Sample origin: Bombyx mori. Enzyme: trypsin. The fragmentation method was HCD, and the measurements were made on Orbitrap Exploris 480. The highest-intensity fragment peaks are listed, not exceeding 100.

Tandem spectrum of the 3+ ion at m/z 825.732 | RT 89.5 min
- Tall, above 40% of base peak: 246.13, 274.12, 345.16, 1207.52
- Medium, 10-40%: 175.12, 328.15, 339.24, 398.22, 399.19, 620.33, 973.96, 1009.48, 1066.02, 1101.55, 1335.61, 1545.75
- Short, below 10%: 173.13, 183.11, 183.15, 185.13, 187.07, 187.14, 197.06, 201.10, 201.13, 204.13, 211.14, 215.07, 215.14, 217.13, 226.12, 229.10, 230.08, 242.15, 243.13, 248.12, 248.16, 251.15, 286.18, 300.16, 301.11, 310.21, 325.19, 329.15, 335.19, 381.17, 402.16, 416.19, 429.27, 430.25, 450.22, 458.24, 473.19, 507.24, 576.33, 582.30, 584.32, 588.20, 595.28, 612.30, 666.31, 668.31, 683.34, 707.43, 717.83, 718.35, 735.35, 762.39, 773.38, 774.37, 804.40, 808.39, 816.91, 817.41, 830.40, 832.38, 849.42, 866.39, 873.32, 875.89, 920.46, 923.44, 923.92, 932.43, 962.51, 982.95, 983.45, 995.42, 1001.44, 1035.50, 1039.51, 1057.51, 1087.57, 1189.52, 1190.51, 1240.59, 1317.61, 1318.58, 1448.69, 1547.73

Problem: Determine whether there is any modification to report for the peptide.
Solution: Yes, carbamidomethylation on C1.

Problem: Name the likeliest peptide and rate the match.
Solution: {"C(+57.02)LALATADNPLKPDEMDLGDSTK": "very strong"}

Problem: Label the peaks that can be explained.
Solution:
183.15,internal PL-CO
185.13,internal LA
187.07,internal AD
211.14,internal PL
230.08,internal DN
246.13,a2
248.16,y2
274.12,b2
286.18,internal LAT
301.11,internal ADN
325.19,internal NPL
335.19,y3
339.24,internal PLK
345.16,b3
402.16,internal TADN
430.25,a4
450.22,y4
458.24,b4
507.24,y5
588.20,internal PDEMD
620.33,y6
668.31,y12²⁺
735.35,y7
773.38,y14²⁺
830.40,y15²⁺
866.39,y8
923.44,y17²⁺
973.96,y18²⁺
1009.48,y19²⁺
1057.51,y20-NH3²⁺
1066.02,y20²⁺
1101.55,y21²⁺
1207.52,y11
1317.61,y12-H2O
1318.58,y12-NH3
1335.61,y12
1448.69,y13
1545.75,y14